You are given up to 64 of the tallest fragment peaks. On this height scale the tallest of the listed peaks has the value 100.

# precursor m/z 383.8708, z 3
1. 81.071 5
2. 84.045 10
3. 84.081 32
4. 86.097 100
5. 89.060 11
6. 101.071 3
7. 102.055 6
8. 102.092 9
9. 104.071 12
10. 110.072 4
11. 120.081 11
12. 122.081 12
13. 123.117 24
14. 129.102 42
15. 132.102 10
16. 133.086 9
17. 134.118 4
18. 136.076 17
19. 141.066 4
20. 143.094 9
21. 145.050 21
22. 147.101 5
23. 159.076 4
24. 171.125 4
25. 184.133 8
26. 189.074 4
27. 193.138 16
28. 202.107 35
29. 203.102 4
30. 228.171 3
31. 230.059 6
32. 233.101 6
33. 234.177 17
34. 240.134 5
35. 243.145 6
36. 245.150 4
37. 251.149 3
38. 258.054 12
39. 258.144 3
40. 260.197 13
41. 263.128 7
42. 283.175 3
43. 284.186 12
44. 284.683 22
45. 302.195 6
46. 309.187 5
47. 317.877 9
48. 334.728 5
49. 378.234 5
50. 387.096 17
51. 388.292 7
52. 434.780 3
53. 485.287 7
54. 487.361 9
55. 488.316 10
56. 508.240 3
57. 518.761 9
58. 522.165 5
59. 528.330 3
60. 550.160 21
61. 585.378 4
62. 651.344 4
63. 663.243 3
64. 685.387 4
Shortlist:
1. KESYILHM[+15.9949]I, 90%
Elemental formula: C52H84N12O15S; Calculated mass: 1148.5900 Da; Matched intensity: 27%; Bonds covered: 3 of 8; Source protein: Phospholipase ABHD3 (ABHD3, Q8WU67); Location: 153-161; Taxon: Homo sapiens; Measured neutral mass: 1148.591 Da; Residues the ladder does not order: K1-E2, S3-Y4, I5-M8
Assigned peaks: 84.045 is imm. E-H2O, 84.081 is imm. K-NH3, 86.097 is imm. L/I, 102.055 is imm. E, 110.072 is imm. H, 132.102 is y1, 136.076 is imm. Y, 240.134 is b2-H2O, 258.144 is b2, 508.240 is b4

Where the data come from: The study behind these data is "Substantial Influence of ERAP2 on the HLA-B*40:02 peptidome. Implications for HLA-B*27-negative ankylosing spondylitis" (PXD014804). The sample was obtained from Homo sapiens. No digest: the peptides were measured without adding a protease. Instrument and fragmentation method: Q Exactive, HCD.